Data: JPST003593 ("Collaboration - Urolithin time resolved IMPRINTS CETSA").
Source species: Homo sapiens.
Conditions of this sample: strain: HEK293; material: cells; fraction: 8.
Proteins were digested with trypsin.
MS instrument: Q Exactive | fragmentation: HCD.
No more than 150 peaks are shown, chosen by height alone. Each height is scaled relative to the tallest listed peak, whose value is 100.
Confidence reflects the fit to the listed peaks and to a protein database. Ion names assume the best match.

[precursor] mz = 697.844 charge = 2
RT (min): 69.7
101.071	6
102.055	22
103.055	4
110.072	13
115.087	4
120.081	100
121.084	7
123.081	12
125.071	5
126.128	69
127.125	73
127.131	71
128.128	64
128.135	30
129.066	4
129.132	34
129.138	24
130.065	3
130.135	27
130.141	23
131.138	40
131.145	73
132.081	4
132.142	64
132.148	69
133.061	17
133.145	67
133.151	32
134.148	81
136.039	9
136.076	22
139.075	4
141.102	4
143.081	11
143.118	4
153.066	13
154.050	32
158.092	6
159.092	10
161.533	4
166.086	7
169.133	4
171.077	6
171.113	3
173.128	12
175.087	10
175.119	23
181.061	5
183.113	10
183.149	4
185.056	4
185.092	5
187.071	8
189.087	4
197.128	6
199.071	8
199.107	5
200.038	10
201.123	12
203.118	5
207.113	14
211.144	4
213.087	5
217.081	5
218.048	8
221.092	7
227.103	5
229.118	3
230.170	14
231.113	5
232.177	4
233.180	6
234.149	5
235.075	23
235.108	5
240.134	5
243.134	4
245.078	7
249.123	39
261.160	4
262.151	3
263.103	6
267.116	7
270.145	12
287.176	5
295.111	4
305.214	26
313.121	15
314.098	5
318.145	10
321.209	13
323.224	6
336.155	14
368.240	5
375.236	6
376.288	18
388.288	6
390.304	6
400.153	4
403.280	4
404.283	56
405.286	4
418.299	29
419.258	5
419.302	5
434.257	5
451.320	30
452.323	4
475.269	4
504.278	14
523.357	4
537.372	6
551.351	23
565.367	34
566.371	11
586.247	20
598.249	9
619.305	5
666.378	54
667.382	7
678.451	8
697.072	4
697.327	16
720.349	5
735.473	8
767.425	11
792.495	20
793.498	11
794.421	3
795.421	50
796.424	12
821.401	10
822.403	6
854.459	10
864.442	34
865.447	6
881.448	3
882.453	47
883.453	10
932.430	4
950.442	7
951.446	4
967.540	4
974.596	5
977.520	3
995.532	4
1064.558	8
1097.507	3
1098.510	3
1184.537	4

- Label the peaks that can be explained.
  166.086 is y1 | 313.121 is y2 | 400.153 is y3 | 404.283 is b1 | 551.351 is b2 | 666.378 is b3 | 795.421 is b4 | 882.453 is b5 | 995.532 is b6 | 249.123 is y2-CH4SO | 295.111 is y2-H2O | 336.155 is y3-CH4SO | 864.442 is b5-H2O | 977.520 is b6-H2O | 1064.558 is b7-H2O | 376.288 is a1 | 523.357 is a2 | 767.425 is a4 | 854.459 is a5 | 967.540 is a6 | 102.055 is immonium E | 120.081 is immonium F | 305.214 is tag ion | 126.128 is reporter ion | 127.125 is reporter ion | 127.131 is reporter ion | 128.128 is reporter ion | 128.135 is reporter ion | 129.132 is reporter ion | 129.138 is reporter ion | 130.135 is reporter ion | 130.141 is reporter ion | 131.138 is reporter ion | 131.145 is reporter ion | 132.142 is reporter ion | 132.148 is reporter ion | 133.145 is reporter ion | 133.151 is reporter ion | 134.148 is reporter ion | 121.084 is immonium F M+1 | 405.286 is b1 M+1 | 667.382 is b3 M+1 | 796.424 is b4 M+1 | 865.447 is b5-H2O M+1 | 883.453 is b5 M+1

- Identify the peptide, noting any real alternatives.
  [TMTpro]-VFDESLSM[Oxidation]F, 99%

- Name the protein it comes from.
  Peptidylprolyl isomerase domain and WD repeat-containing protein 1 (PPWD1, Q96BP3), residues 317 to 325.

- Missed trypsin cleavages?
  No site was missed.

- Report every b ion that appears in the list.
  b1, b2, b3, b4, b5 and b6.

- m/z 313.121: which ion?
  The signal at m/z 313.121 corresponds to y2, namely the last 2 residues (MF), charge 1+.